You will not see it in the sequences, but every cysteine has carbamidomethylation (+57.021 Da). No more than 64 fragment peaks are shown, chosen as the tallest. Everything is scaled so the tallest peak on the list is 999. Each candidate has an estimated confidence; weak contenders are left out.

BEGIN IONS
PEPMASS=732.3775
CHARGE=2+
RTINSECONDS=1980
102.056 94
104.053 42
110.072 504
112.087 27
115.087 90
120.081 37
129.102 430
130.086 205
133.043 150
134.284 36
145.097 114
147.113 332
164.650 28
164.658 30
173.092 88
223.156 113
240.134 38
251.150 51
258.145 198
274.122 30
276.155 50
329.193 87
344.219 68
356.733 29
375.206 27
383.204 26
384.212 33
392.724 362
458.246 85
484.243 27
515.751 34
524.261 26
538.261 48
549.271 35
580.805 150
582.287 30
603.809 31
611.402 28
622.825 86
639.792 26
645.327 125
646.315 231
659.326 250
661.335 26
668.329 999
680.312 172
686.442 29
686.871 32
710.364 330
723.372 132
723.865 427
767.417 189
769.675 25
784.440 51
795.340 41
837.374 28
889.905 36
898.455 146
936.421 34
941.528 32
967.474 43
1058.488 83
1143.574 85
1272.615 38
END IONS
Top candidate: TARAIRDMCLEK
Match probability: 99%
PTMs: only the fixed ones
Chemical formula: C59H106N20O19S2
Mass error: +1.4 ppm
Intensity explained: 52%
Cleavages seen: 8 of 11
Protein: U5 small nuclear ribonucleoprotein 200 kDa helicase (Snrnp200, Q6P4T2)
Position in protein: 734-745
Taxon: Mus musculus
Observed mass: 1462.740 Da
Annotated peaks: Imm-E = 102.056; Imm-M = 104.053; Imm-R-17 = 112.087; y1-18 = 129.102; y1-17 = 130.086; Imm-C(cam) = 133.043; a2 = 145.097; y1 = 147.113; b2 = 173.092; y2-18 = 258.145; int CL = 274.122; y2 = 276.155; b3 = 329.193; b4-17 = 383.204; b7-17(2+) = 384.212; b7(2+) = 392.724; b8(2+) = 458.246; b9(2+) = 538.261; y4 = 549.271; b11(2+) = 659.326; y5 = 680.312; parent-18(2+) = 723.372; parent-17(2+) = 723.865; b7-17 = 767.417; b7 = 784.440; y6 = 795.340; b8-17 = 898.455; b9-17 = 1058.488

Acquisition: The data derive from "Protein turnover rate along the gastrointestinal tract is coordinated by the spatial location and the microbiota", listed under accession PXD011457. Organism: Mus musculus. Experimental condition: fraction: SAX fraction pH 11. The digestion used trypsin. Precursors were fragmented using HCD.